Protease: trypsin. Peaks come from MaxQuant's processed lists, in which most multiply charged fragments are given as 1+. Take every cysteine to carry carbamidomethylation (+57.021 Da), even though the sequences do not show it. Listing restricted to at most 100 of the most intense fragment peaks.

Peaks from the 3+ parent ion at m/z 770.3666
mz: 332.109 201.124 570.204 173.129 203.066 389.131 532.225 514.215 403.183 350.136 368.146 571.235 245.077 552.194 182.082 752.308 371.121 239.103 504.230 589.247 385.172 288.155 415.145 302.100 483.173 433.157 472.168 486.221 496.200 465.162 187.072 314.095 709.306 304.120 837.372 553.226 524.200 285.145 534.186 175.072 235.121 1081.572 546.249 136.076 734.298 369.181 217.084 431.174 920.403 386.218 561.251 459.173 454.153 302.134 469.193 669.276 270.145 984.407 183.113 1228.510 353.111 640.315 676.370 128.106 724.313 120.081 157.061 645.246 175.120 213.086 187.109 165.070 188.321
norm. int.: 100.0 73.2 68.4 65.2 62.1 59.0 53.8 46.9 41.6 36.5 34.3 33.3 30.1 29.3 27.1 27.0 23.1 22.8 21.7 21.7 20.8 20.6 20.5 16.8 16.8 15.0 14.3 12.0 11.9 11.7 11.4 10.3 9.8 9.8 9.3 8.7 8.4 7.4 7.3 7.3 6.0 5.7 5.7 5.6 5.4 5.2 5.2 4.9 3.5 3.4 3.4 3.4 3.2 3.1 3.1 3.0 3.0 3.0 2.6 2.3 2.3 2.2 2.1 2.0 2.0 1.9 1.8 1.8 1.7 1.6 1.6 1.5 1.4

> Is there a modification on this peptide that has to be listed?
Yes, list oxidation on M12.

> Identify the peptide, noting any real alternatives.
1. VTLQPHIYEPFM[Oxidation]QYCPNR | secure, 99%

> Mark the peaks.
- 120.081: immonium F
- 136.076: immonium Y
- 173.129: a2
- 175.120: y1
- 183.113: b2-H2O
- 201.124: b2
- 386.218: y3
- 546.249: y4
- 676.370: b6
- 709.306: y5
- 752.308: y11-NH3²⁺
- 837.372: y6
- 920.403: y7-CH4SO
- 984.407: y7
- 1081.572: b9
- 1228.510: y9

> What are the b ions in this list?
b2, b6 and b9.

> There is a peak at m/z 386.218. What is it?
Ion y3 is the peak at m/z 386.218: the last 3 residues (PNR), charge 1+.

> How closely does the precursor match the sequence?
The m/z calculates to 770.3662, so the error is +0.5 ppm.

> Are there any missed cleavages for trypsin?
Zero.